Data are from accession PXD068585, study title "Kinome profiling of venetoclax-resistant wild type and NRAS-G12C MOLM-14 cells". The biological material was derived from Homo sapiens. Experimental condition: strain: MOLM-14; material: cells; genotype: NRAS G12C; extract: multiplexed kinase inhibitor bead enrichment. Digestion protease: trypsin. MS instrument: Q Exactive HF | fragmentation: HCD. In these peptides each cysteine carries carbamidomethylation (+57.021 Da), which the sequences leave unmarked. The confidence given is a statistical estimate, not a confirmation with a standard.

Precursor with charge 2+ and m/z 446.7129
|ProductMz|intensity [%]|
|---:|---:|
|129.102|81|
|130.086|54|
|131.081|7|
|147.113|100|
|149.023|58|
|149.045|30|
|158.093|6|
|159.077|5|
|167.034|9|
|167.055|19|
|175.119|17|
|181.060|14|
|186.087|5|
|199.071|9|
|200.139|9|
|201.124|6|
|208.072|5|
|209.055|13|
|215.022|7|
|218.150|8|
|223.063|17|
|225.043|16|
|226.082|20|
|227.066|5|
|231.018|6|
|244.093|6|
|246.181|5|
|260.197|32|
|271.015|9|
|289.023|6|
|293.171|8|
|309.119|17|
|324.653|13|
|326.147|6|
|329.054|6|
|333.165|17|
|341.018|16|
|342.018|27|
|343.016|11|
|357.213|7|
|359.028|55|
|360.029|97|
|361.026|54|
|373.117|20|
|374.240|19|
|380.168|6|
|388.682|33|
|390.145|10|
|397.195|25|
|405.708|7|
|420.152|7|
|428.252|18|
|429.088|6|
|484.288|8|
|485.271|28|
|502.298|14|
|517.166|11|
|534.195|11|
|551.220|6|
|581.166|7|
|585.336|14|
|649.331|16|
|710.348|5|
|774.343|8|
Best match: ENM(ox)QNIK
Confidence in the match: almost certain, 99%
Modifications: oxidation on M3 | Formula: C35H61N11O14S | Precursor error: -0.9 ppm | Backbone bonds with an ion: 5 of 6 | Taxon: Homo sapiens
Fragment annotation: {"147.113": "y1", "129.102": "y1-H2O", "130.086": "y1-NH3", "260.197": "y2", "485.271": "y4-NH3", "373.117": "b3-H2O", "226.082": "b2-H2O", "374.240": "y3", "649.331": "y5", "502.298": "y4", "585.336": "y5-CH4SO", "390.145": "NM(ox)Q internal", "484.288": "y4-H2O", "357.213": "y3-NH3", "244.093": "b2", "227.066": "b2-NH3"}